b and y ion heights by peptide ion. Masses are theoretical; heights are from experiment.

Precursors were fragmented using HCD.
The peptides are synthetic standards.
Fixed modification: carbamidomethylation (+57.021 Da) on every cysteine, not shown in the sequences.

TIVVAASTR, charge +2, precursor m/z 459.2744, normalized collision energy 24
215.139 = 47% <b2>,
314.207 = 22% <b3>,
352.208 = 5% <y7++>,
363.199 = 4% <y3>,
413.276 = 4% <b4>,
434.236 = 13% <y4>,
484.313 = 1% <b5>,
505.273 = 44% <y5>,
604.341 = 52% <y6>,
703.410 = 100% <y7>

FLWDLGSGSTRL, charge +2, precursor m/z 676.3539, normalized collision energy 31
261.160 = 26% <b2>,
389.251 = 3% <y3>,
476.283 = 4% <y4>,
533.304 = 18% <y5>,
546.278 = 3% <y10++>,
562.266 = 12% <b4>,
620.336 = 21% <y6>,
677.358 = 100% <y7>,
790.442 = 55% <y8>,
905.469 = 70% <y9>,
1091.548 = 64% <y10>,
1204.632 = 3% <y11>

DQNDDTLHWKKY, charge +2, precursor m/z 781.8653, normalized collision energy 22
244.093 = 17% <b2>,
310.176 = 37% <y2>,
358.136 = 3% <b3>,
438.271 = 18% <y3>,
473.163 = 11% <b4>,
588.190 = 13% <b5>,
624.350 = 21% <y4>,
627.281 = 6% <b10++>,
660.323 = 18% <y10++>,
689.237 = 3% <b6>,
691.328 = 100% <b11++>,
724.352 = 67% <y11++>,
761.409 = 18% <y5>,
802.321 = 4% <b7>,
874.493 = 5% <y6>,
939.380 = 24% <b8>,
975.541 = 18% <y7>,
1090.568 = 13% <y8>,
1125.460 = 13% <b9>,
1205.595 = 4% <y9>,
1253.555 = 15% <b10>,
1319.638 = 8% <y10>

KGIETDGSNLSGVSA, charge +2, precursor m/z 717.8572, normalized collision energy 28
177.087 = 100% <y2>,
276.155 = 7% <y3>,
299.208 = 3% <b3>,
333.177 = 6% <y4>,
420.209 = 8% <y5>,
428.250 = 8% <b4>,
451.714 = 10% <b9++>,
508.256 = 28% <b10++>,
529.298 = 4% <b5>,
533.293 = 2% <y6>,
551.772 = 14% <b11++>,
580.283 = 18% <b12++>,
629.817 = 11% <b13++>,
644.325 = 10% <b6>,
647.336 = 1% <y7>,
673.333 = 20% <b14++>,
701.346 = 4% <b7>,
788.378 = 8% <b8>,
902.421 = 54% <b9>,
1015.505 = 32% <b10>,
1102.537 = 26% <b11>,
1159.559 = 92% <b12>,
1258.627 = 30% <b13>

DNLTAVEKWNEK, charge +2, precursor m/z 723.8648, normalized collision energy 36
147.113 = 7% <y1>,
230.077 = 100% <b2>,
276.155 = 6% <y2>,
343.161 = 14% <b3>,
390.198 = 15% <y3>,
444.209 = 8% <b4>,
466.745 = 2% <y7++>,
502.264 = 3% <y8++>,
515.246 = 2% <b5>,
552.788 = 5% <y9++>,
576.278 = 31% <y4>,
609.330 = 2% <y10++>,
704.373 = 19% <y5>,
833.415 = 20% <y6>,
932.484 = 17% <y7>,
1003.521 = 20% <y8>,
1104.568 = 17% <y9>,
1217.652 = 2% <y10>